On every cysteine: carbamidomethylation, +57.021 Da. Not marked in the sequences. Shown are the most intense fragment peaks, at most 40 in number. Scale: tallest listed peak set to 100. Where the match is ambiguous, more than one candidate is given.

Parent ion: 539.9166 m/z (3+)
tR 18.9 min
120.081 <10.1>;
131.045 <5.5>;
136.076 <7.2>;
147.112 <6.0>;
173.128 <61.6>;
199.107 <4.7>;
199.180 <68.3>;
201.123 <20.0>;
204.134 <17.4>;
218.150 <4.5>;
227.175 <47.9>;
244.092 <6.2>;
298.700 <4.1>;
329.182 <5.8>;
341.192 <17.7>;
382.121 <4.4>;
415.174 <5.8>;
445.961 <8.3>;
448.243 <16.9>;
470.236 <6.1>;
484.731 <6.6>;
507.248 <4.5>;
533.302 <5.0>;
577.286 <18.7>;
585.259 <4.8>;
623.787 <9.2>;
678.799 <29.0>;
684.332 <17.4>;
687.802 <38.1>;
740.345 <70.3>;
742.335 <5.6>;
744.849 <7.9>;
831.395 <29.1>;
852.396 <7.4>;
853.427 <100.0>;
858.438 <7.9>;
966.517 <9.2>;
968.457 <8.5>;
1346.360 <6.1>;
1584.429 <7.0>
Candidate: [+43.0058]-SLENYHFVDEHGK [0.99]
Mods: carbamylation on the N-terminus
Elemental formula: C71H100N20O24
Calculated monoisotopic mass: 1616.7219 Da
Intensity explained: 29%
Bond coverage: 10 of 12
Taxon: Homo sapiens
Precursor neutral mass: 1616.728 Da
Order not shown by the fragments: E3-Y5
Annotated peaks:
687.80 y11 2+
831.40 y7
678.80 y11-H2O 2+
341.19 y3
204.13 y2
684.33 y6
120.08 imm. F
968.46 y8
136.08 imm. Y
484.73 y8 2+
470.24 y4
147.11 y1
415.17 NYH internal
131.05 b1
585.26 y5

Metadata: The specimen is from Homo sapiens. Proteolysis was carried out with trypsin. Peptide fragmentation: HCD.